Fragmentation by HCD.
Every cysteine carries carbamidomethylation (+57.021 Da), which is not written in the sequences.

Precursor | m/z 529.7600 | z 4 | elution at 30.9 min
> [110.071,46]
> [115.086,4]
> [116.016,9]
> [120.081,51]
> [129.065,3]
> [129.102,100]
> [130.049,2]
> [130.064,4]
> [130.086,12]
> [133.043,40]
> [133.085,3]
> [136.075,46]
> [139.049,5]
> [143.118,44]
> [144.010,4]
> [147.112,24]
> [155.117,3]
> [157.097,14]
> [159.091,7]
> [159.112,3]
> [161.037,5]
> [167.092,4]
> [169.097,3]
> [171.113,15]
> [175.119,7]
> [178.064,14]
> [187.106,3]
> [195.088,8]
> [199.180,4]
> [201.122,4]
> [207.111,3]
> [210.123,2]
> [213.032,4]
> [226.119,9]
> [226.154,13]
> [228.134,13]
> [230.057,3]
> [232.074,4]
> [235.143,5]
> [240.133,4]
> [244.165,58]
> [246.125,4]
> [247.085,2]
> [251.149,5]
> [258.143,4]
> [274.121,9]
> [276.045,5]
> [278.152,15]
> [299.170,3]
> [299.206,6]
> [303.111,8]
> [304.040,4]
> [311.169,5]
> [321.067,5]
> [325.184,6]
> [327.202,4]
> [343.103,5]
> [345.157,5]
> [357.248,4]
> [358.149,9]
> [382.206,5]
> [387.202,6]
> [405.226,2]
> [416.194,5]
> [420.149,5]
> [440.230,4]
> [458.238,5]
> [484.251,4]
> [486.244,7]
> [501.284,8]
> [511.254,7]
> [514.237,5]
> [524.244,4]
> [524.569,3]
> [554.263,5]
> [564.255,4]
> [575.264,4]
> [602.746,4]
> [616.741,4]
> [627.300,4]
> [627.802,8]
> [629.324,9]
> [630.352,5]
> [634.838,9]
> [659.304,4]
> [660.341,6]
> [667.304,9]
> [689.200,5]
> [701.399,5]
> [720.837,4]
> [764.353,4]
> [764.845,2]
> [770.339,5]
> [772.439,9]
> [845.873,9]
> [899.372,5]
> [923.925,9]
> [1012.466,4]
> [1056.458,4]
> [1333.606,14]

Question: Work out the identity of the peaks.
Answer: 110.071 imm(H), 120.081 imm(F), 129.102 a2, 130.086 y1-NH3, 136.075 imm(Y), 143.118 int(GI-CO), 147.112 y1, 157.097 b2, 167.092 int(GH-CO), 171.113 int(GI), 195.088 int(GH), 228.134 int(GIG), 251.149 int(HL), 278.152 y2, 299.206 a4, 327.202 b4, 358.149 int(YGH), 484.251 b10^2, 554.263 y4, 564.255 y14^3, 575.264 y9^2, 667.304 y11^2, 764.353 y13^2, 770.339 y6, 845.873 y14^2, 899.372 y7, 923.925 y16^2, 1012.466 y8, 1333.606 y11

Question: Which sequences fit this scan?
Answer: VGIGVYGHPSHLESEFEMK
How sure: high, 99%

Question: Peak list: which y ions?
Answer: y1, y2, y4, y6, y7, y8, y9, y11, y13, y14 and y16.

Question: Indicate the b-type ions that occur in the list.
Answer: b2, b4 and b10.